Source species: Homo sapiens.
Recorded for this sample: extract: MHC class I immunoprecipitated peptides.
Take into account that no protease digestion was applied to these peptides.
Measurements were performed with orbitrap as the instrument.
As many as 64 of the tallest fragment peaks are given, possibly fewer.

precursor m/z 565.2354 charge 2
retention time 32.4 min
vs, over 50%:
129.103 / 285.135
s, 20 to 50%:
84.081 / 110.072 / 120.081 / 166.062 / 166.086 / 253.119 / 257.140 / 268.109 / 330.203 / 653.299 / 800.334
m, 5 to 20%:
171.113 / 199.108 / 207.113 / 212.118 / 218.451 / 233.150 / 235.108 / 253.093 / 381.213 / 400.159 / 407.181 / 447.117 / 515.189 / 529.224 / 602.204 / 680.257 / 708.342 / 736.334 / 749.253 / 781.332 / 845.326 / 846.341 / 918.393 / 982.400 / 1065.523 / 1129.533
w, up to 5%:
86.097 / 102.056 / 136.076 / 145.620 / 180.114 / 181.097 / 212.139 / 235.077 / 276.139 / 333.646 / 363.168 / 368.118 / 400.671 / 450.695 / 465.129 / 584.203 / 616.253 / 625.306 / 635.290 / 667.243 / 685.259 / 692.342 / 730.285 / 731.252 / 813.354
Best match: FHDDSM[+15.9949]KSF
Estimated probability: 99%
Modifications: oxidation on M6
Calculated monoisotopic mass: 1128.4546 Da
Error: +1.4 ppm
Matched intensity: 46%
Bonds covered: 7 of 8
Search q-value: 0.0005
Source protein: Chromatin assembly factor 1 subunit B (CHAF1B, Q13112)
Protein positions: 228-236
Organism: Homo sapiens
Precursor neutral mass: 1128.456 Da
Explained peaks: 84.081 immonium K-NH3 | 110.072 immonium H | 120.081 immonium F | 166.086 y1 | 235.108 y2-H2O | 253.119 y2 | 257.140 a2 | 285.135 b2 | 363.168 internal SM[+15.9949]K | 368.118 internal HDD | 381.213 y3 | 400.159 b3 | 465.129 internal DDSM[+15.9949] | 515.189 b4 | 584.203 b5-H2O | 685.259 b6-CH4SO | 731.252 b6-H2O | 749.253 b6 | 781.332 y7-CH4SO | 813.354 b7-CH4SO | 845.326 y7 | 918.393 y8-CH4SO | 982.400 y8